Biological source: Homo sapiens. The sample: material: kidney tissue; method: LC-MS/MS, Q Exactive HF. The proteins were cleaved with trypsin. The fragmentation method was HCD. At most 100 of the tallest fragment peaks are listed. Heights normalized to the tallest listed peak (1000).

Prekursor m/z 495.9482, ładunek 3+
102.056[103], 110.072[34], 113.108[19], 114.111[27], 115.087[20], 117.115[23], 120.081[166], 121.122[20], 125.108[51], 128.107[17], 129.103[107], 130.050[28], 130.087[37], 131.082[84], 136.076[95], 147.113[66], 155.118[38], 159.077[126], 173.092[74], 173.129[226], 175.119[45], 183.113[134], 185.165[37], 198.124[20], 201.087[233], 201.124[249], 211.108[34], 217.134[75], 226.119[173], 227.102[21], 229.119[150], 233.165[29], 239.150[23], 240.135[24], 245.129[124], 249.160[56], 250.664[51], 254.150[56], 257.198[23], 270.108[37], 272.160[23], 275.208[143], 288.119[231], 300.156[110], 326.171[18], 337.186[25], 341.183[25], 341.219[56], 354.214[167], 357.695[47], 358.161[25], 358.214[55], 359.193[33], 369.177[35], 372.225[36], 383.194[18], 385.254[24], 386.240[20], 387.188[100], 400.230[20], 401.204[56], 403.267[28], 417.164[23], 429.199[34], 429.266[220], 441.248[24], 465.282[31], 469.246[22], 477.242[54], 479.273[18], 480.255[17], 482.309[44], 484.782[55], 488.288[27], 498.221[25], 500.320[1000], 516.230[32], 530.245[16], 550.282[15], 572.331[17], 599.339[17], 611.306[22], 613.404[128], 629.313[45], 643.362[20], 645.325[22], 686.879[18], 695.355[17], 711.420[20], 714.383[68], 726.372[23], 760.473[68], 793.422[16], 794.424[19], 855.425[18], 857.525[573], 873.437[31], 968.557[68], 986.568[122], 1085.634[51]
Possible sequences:
* LSAEVEPFIPQKK (almost certain)
PTMs: none
Formula: C69H112N16O20
Calculated monoisotopic mass: 1484.8239 Da
Precursor error: -0.7 ppm
Explained intensity: 82%
Bonds covered: 12 of 12
From protein: Selenocysteine insertion sequence-binding protein 2-like (SECISBP2L, Q93073)
Organism: Homo sapiens
Precursor neutral mass: 1484.823 Da
Order not shown by the fragments: none
Ions assigned:
mz,ion
147.113,y1
275.208,y2
403.267,y3
500.320,y4
250.664,y4++
613.404,y5
760.473,y6
857.525,y7
429.266,y7++
986.568,y8
1085.634,y9
643.362,y11++
686.879,y12++
201.124,b2
272.160,b3
401.204,b4
629.313,b6
726.372,b7
873.437,b8
129.103,y1-H2O
130.087,y1-NH3
257.198,y2-H2O
385.254,y3-H2O
386.240,y3-NH3
482.309,y4-H2O
372.225,y6-NH3++
968.557,y8-H2O
484.782,y8-H2O++
183.113,b2-H2O
254.150,b3-H2O
383.194,b4-H2O
611.306,b6-H2O
855.425,b8-H2O
173.129,a2
131.082,int SA-CO
159.077,int SA
173.092,int AE-CO
198.124,int PQ-CO
201.087,int AE
211.108,int EV-H2O
217.134,int PF-CO
226.119,int PQ
227.102,int EP
229.119,int EV
245.129,int PF
270.108,int SAE-H2O
288.119,int SAE
300.156,int AEV
326.171,int VEP
354.214,int PQK
358.161,int EVE
358.214,int PFI
387.188,int SAEV
429.199,int AEVE
711.420,int PFIPQK
102.056,E immonium
120.081,F immonium